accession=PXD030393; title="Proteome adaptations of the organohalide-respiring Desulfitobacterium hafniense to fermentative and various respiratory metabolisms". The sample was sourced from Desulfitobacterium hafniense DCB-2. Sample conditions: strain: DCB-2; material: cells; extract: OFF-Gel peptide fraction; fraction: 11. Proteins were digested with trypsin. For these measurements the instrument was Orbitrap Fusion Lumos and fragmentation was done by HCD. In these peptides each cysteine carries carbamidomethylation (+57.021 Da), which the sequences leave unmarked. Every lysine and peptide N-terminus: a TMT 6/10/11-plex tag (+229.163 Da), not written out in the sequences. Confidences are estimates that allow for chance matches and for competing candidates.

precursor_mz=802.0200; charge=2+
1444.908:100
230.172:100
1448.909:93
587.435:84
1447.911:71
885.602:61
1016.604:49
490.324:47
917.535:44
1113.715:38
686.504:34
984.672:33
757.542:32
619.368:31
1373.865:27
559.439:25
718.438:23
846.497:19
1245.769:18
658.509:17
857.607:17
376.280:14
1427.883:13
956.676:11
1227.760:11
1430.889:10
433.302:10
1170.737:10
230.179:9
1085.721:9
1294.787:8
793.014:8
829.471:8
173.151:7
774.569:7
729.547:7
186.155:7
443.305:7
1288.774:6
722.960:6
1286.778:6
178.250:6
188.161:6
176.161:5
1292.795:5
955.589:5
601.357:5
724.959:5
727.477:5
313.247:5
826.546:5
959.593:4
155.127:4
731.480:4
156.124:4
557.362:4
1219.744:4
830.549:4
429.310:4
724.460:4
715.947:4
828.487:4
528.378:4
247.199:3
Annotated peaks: 230.17 tag ion, 376.28 y1, 433.30 y2, 443.31 b4++, 490.32 y3, 557.36 b6++, 559.44 a1, 587.44 b1, 601.36 y4-H2O, 619.37 y4, 658.51 a2, 686.50 b2, 718.44 y5, 729.55 a3, 757.54 b3, 793.01 prec-H2O++, 828.49 y6-H2O, 829.47 y6-NH3, 846.50 y6, 857.61 a4, 885.60 b4, 917.54 y7, 956.68 a5, 984.67 b5, 1016.60 y8, 1085.72 a6, 1113.72 b6, 1170.74 b7, 1227.76 b8
Likeliest peptide: KVAQVEGGK
Match probability: 0.99
Competing matches: none found
Modified residues: only the fixed ones
Theoretical neutral mass: 1602.0073 Da
Precursor mass error: +11.3 ppm
Share of listed intensity explained: 61%
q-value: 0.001
Source protein: Small ribosomal subunit protein uS3 (rpsC, B8G1X2)
Protein's organism: Desulfitobacterium hafniense